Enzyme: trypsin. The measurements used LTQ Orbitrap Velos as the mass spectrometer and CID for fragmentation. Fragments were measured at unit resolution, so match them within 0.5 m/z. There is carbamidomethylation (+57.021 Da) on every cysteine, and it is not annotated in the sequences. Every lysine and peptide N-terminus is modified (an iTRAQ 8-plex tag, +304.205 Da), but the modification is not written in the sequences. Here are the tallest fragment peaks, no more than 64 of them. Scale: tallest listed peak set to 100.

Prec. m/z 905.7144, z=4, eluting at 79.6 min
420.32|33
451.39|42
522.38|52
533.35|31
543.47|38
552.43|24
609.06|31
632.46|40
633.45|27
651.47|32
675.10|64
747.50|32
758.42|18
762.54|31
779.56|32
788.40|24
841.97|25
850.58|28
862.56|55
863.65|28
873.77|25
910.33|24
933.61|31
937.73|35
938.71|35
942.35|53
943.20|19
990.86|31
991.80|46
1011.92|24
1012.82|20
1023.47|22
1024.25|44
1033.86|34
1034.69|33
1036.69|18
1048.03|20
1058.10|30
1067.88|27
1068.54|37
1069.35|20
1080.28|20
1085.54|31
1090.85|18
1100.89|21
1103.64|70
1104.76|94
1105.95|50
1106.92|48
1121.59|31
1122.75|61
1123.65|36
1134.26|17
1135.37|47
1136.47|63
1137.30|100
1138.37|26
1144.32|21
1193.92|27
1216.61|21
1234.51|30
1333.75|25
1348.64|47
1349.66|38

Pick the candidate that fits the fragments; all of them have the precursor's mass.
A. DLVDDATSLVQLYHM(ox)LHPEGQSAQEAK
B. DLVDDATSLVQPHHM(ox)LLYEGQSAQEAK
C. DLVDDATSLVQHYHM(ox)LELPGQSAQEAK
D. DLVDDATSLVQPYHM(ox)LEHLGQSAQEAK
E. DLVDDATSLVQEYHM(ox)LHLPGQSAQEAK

The answer is DLVDDATSLVQLYHM(ox)LHPEGQSAQEAK, option A. Matches among the b and y ions: 31 for A, 24 for B, 28 for C, 24 for D and 23 for E.

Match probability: 0.99
Peak assignments: [(420.32, "b1"), (451.39, "y1"), (522.38, "y2"), (533.35, "b2"), (632.46, "b3"), (651.47, "y3"), (675.10, "y10^2+"), (747.50, "b4"), (758.42, "b17^3+"), (779.56, "y4"), (850.58, "y5"), (862.56, "b5"), (863.65, "b5 iso1"), (873.77, "y13^2+"), (933.61, "b6"), (937.73, "y6"), (942.35, "y14^2+"), (1011.92, "b15^2+"), (1023.47, "y15^2+"), (1033.86, "b25^3+"), (1068.54, "b16^2+"), (1080.28, "y16^2+"), (1103.64, "b8-18"), (1121.59, "b8"), (1122.75, "y8"), (1123.65, "y8 iso1"), (1144.32, "y17^2+"), (1193.92, "y18^2+"), (1216.61, "b9-18"), (1333.75, "b10"), (1348.64, "y10"), (1349.66, "y10 iso1")]